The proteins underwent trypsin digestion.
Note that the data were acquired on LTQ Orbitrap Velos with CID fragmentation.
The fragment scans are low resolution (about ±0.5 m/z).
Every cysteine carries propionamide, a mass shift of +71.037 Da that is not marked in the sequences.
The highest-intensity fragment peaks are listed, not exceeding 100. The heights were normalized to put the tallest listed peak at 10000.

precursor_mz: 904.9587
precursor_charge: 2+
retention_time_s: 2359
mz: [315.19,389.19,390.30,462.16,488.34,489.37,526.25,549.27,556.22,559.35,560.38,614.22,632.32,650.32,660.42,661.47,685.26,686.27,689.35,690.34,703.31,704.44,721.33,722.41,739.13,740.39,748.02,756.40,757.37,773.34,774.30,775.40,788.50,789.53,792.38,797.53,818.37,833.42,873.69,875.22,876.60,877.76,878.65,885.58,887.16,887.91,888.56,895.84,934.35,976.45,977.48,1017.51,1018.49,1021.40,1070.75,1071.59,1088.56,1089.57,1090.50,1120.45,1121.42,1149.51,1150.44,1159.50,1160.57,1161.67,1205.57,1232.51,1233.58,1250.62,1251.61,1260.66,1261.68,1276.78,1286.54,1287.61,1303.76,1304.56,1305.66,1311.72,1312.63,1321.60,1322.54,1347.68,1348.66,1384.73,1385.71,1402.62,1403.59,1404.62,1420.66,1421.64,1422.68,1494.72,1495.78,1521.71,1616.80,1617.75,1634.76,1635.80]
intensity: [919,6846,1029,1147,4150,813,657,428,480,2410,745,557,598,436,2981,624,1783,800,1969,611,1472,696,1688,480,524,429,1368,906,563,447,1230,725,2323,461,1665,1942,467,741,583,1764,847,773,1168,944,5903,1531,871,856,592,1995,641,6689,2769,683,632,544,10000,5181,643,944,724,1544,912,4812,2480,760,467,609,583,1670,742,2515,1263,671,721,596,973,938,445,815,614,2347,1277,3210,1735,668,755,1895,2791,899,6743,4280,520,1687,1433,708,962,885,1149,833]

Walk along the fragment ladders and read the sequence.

Charge 2+ and m/z 904.9587 put the neutral mass of the precursor at 1807.903 Da.

y series, C-terminal end first, starting from the mass of water plus a proton (19.018):
y ion 389.19: +370.17 = an unread stretch
y ion 488.34: +99.15 = V
y ion 559.35: +71.01 = A
y ion 660.42: +101.07 = T
y ion 788.50: +128.08 = K/Q
y ion 1017.51: +229.01 = a gap that fits D + N, or K/Q + T (order open)
y ion 1088.56: +71.05 = A
y ion 1159.50: +70.94 = A
y ion 1260.66: +101.16 = T
y ion 1347.68: +87.02 = S
y ion 1494.72: +147.04 = F
What remains between the final y ion and the whole peptide (MH+)? 314.19 = a gap that fits K/Q + W (order open)

b series | from N-terminus | start H+ (1.007):
b ion 315.19: +314.18 = a gap that fits K/Q + W (order open)
b ion 462.16: +146.97 = F
b ion 549.27: +87.11 = S
b ion 650.32: +101.05 = T
b ion 721.33: +71.01 = A
b ion 792.38: +71.05 = A
b ion 1021.40: +229.02 = a gap that fits D + N, or K/Q + T (order open)
b ion 1149.51: +128.11 = K/Q
b ion 1250.62: +101.11 = T
b ion 1321.60: +70.98 = A
b ion 1420.66: +99.06 = V
b ion 1521.71: +101.05 = T
b ion 1634.76: +113.05 = L/I
Spacing between the final b ion and MH+ minus water: 156.14 = R

Sequence with mass gaps: {314.18}FSTAA{229.02}(K/Q)TAVTLR. Leu and Ile weigh the same, so both are written L.

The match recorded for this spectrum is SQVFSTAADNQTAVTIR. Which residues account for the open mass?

314.18 Da is SQV, whose residues add up to 314.159.
229.02 Da is DN, whose residues add up to 229.070.
Peptide mass: 1807.906 Da (calculated).

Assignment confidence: firm
Peak assignments:
* 315.19 = b3
* 389.19 = y3
* 390.30 = y3+i
* 462.16 = b4
* 488.34 = y4
* 489.37 = y4+i
* 549.27 = b5
* 559.35 = y5
* 560.38 = y5+i
* 632.32 = b6-H2O
* 650.32 = b6
* 660.42 = y6
* 661.47 = y6+i
* 703.31 = b7-H2O
* 721.33 = b7
* 722.41 = b7+i
* 748.02 = y14^2
* 774.30 = b8-H2O
* 788.50 = y7
* 789.53 = y7+i
* 792.38 = b8
* 797.53 = y15^2
* 895.84 = precursor-H2O^2
* 1017.51 = y9
* 1018.49 = y9+i
* 1021.40 = b10
* 1088.56 = y10
* 1089.57 = y10+i
* 1149.51 = b11
* 1150.44 = b11+i
* 1159.50 = y11
* 1160.57 = y11+i
* 1232.51 = b12-H2O
* 1250.62 = b12
* 1251.61 = b12+i
* 1260.66 = y12
* 1261.68 = y12+i
* 1321.60 = b13
* 1322.54 = b13+i
* 1347.68 = y13
* 1348.66 = y13+i
* 1402.62 = b14-H2O
* 1403.59 = b14-NH3
* 1404.62 = b14-NH3+i
* 1420.66 = b14
* 1421.64 = b14+i
* 1494.72 = y14
* 1495.78 = y14+i
* 1521.71 = b15
* 1616.80 = b16-H2O
* 1634.76 = b16
* 1635.80 = b16+i